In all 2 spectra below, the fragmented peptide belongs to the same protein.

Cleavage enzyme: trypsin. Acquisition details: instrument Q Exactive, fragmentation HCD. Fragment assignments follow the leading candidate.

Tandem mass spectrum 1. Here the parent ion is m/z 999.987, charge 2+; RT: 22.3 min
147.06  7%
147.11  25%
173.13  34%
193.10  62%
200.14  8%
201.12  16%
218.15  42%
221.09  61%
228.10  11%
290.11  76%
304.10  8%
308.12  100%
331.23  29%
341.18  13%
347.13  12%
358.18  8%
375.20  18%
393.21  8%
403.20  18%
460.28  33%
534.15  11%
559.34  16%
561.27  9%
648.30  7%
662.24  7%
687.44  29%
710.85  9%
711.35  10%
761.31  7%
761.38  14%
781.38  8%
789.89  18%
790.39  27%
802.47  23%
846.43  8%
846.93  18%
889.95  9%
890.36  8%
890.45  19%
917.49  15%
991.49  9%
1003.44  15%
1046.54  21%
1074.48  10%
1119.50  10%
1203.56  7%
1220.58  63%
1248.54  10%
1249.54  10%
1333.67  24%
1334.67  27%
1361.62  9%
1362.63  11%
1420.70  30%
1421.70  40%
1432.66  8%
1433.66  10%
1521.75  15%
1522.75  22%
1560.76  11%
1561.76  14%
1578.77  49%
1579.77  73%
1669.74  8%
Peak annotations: y1 +K = 147.11; y2 +A = 218.15; y3 +L = 331.23; y4 +E = 460.28; y5 +V = 559.34; y6 +K = 687.44; y7 +D = 802.47; y8 +D = 917.49; y9 +E = 1046.54; y10 +C[Propionamide] = 1220.58; y11 +L = 1333.67; y12 +S = 1420.70; y12(2+) = 710.85; y13 +T = 1521.75; y13(2+) = 761.38; y14 +G = 1578.77; y14(2+) = 789.89; y15(2+) +I = 846.43; y16(2+) +S = 889.95; b2 +GY = 221.09; b3 +S = 308.12; y2-18 = 200.14; y2-17 = 201.12; y10-17 = 1203.56; y14-18 = 1560.76; y14-17(2+) = 781.38; b3-18 = 290.11; b4-18 = 403.20; b6-18 = 561.27; b7-18 = 648.30; a2 = 193.10; int. C[Propionamide]E = 304.10; int. C[Propionamide]EDD = 534.15; y12(2+) iso1 = 711.35; y14(2+) iso1 = 790.39; y16(2+) iso1 = 890.45; y11 iso1 = 1334.67; y12 iso1 = 1421.70; y13 iso1 = 1522.75; y14-18 iso1 = 1561.76; y14 iso1 = 1579.77
Putative peptide: GYSIGTSLC[Propionamide]EDDKVELAK, probable, 90%

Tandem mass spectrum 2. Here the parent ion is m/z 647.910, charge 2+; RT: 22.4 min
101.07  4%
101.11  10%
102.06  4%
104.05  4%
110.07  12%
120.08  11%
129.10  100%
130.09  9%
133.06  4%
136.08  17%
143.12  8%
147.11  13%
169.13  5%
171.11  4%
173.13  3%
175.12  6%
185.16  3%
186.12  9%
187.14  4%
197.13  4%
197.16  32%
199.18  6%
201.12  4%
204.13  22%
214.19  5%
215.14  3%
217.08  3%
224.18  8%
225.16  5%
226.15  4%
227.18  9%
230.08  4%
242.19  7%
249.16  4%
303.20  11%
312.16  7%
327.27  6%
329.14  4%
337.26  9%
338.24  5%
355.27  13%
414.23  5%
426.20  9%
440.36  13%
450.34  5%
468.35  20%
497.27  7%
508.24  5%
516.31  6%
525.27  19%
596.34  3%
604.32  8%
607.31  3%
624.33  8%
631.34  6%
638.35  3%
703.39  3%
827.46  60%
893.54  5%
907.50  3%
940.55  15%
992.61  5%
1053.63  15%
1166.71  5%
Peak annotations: y1 +K = 147.11; y2 +G = 204.13; y3 +V = 303.20; y5 +NV = 516.31; y6 +D = 631.34; y8 +PV = 827.46; y8(2+) = 414.23; y9 +L = 940.55; y10 +L = 1053.63; y11 +L = 1166.71; b2 +KL = 242.19; b3 +L = 355.27; b4 +L = 468.35; b8 = 893.54; b9 +V = 992.61; y1-18 = 129.10; y1-17 = 130.09; y2-18 = 186.12; b2-18 = 224.18; b2-17 = 225.16; b3-18 = 337.26; b3-17 = 338.24; b4-18 = 450.34; a1 = 101.11; a2 = 214.19; a3 = 327.27; a4 = 440.36; int. PV-28 = 169.13; int. PV = 197.13; int. LL-28 = 199.18; int. LL = 227.18; int. DN = 230.08; int. PVD = 312.16; int. VDN = 329.14; int. PVDN = 426.20; int. PVDNV = 525.27; int. PVDNVV = 624.33
Putative peptide: KLLLPVDNVVGK, confident, 99%

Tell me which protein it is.
Phosphoglycerate kinase (pgk, A3DBQ0, Acetivibrio thermocellus).

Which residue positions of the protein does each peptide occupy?
GYSIGTSLCEDDKVELAK (234-251), KLLLPVDNVVGK (263-274).

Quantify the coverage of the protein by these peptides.
8% coverage, from 30 of 397 residues.